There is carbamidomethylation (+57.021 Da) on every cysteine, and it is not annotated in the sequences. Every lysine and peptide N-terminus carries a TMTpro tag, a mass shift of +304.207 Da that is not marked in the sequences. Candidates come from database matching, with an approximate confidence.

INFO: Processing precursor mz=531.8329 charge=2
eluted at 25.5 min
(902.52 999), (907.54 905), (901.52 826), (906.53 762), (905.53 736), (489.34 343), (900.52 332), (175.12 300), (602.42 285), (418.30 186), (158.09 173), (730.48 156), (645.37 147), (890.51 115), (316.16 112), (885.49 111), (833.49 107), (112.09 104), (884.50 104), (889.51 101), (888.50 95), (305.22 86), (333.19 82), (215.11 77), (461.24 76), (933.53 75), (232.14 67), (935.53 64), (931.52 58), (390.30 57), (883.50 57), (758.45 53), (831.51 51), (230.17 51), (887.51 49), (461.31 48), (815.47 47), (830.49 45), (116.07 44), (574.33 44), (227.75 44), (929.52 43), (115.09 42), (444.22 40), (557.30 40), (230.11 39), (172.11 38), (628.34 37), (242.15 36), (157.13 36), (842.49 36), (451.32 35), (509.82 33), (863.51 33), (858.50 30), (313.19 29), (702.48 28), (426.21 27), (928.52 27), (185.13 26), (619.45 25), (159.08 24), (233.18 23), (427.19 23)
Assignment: LALQTGR
How sure: confident, 99%
Alternative assignments: none in contention
PTMs: only the fixed ones
Molecular formula: C40[13C]7H84N12[15N]2O13
Monoisotopic mass: 1061.6518 Da
Mass error: -0.5 ppm
Matched intensity: 28%
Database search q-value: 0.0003
Observed mass: 1061.651 Da
Ions assigned:
(902.52 999) (n/a), (907.54 905) (n/a), (901.52 826) (n/a), (906.53 762) (n/a), (905.53 736) (n/a), (489.34 343) (b2+), (900.52 332) (n/a), (175.12 300) (y1+), (602.42 285) (b3+), (418.30 186) (b1+), (158.09 173) (y1-NH3+), (730.48 156) (b4+), (645.37 147) (y6+), (890.51 115) (n/a), (316.16 112) (y3-NH3+), (885.49 111) (n/a), (833.49 107) (n/a), (112.09 104) (imm. R-NH3), (884.50 104) (n/a), (889.51 101) (n/a), (888.50 95) (n/a), (305.22 86) (tag ion), (333.19 82) (y3+), (215.11 77) (y2-NH3+), (461.24 76) (y4+), (933.53 75) (n/a), (232.14 67) (y2+), (935.53 64) (n/a), (931.52 58) (n/a), (390.30 57) (a1+), (883.50 57) (n/a), (758.45 53) (n/a), (831.51 51) (n/a), (230.17 51) (n/a), (887.51 49) (n/a), (461.31 48) (n/a), (815.47 47) (n/a), (830.49 45) (n/a), (116.07 44) (n/a), (574.33 44) (y5+), (227.75 44) (n/a), (929.52 43) (n/a), (115.09 42) (n/a), (444.22 40) (y4-NH3+), (557.30 40) (y5-NH3+), (230.11 39) (n/a), (172.11 38) (n/a), (628.34 37) (y6-NH3+), (242.15 36) (n/a), (157.13 36) (n/a), (842.49 36) (n/a), (451.32 35) (n/a), (509.82 33) (n/a), (863.51 33) (n/a), (858.50 30) (n/a), (313.19 29) (internal ALQ), (702.48 28) (a4+), (426.21 27) (n/a), (928.52 27) (n/a), (185.13 26) (n/a), (619.45 25) (n/a), (159.08 24) (n/a), (233.18 23) (n/a), (427.19 23) (n/a)

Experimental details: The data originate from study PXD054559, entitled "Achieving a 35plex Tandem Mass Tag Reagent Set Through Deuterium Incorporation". Taxon: Homo sapiens. Experimental condition: material: cells. Proteins were proteolysed with trypsin. Fragmentation type: HCD.